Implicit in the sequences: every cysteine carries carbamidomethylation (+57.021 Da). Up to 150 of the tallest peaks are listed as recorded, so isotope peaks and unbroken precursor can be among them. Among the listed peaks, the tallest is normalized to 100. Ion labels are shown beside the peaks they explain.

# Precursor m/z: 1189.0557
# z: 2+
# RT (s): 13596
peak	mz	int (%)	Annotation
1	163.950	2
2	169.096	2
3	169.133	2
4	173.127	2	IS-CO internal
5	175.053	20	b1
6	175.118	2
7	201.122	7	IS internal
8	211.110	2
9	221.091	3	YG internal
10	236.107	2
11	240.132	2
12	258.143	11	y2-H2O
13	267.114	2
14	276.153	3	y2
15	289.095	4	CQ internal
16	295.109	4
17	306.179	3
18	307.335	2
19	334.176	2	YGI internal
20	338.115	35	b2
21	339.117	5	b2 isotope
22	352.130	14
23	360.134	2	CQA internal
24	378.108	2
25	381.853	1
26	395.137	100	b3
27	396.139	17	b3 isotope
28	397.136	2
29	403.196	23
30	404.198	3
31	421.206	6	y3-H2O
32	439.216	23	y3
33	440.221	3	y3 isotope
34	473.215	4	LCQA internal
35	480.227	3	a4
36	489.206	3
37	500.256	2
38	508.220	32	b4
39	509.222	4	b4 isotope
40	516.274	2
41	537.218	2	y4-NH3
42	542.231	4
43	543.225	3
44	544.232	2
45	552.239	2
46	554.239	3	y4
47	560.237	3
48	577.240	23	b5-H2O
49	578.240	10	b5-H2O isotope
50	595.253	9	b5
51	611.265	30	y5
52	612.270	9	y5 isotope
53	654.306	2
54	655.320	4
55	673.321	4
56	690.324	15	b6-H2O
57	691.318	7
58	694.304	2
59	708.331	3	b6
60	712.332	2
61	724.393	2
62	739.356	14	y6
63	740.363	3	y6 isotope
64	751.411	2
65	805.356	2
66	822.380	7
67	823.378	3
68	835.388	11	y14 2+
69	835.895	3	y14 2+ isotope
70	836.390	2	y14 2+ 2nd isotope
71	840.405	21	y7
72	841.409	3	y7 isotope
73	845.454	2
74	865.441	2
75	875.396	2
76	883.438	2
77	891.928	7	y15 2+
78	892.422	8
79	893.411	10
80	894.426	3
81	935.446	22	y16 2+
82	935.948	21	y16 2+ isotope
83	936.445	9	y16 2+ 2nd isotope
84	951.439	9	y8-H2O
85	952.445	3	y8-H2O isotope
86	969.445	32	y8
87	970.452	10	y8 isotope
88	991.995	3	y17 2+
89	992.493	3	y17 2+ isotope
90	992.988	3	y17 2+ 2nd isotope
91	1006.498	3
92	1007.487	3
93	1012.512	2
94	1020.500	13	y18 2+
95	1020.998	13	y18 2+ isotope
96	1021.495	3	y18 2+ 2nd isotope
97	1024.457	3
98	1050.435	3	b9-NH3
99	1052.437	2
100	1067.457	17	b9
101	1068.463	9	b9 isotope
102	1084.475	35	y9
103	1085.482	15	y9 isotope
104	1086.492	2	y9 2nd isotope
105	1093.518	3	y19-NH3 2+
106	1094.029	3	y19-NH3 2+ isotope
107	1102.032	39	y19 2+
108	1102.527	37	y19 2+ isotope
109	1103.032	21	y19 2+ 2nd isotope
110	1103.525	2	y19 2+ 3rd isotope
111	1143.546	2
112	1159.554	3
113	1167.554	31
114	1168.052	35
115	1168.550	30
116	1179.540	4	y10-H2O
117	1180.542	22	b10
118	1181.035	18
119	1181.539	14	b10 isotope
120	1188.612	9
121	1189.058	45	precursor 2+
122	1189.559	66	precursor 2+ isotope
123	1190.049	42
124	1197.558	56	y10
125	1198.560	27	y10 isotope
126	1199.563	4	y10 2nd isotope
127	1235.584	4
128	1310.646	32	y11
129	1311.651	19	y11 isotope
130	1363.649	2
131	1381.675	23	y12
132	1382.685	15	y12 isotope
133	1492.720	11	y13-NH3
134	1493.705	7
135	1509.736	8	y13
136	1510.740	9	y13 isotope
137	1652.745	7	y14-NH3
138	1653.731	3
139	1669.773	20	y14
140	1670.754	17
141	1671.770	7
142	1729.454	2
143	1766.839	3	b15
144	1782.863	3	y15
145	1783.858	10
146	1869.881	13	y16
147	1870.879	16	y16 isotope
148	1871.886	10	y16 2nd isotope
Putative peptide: [+43.0058]-MYGISLCQAILDETKGDYEK, 99%
Modified residues: carbamylation on the N-terminus | Calculated mass: 2376.0977 Da | Error: -0.4 ppm | Neutral mass: 2376.097 Da | Residues whose order the peaks leave open: E19-K20

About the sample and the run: The material is from Homo sapiens. Frag. method: HCD.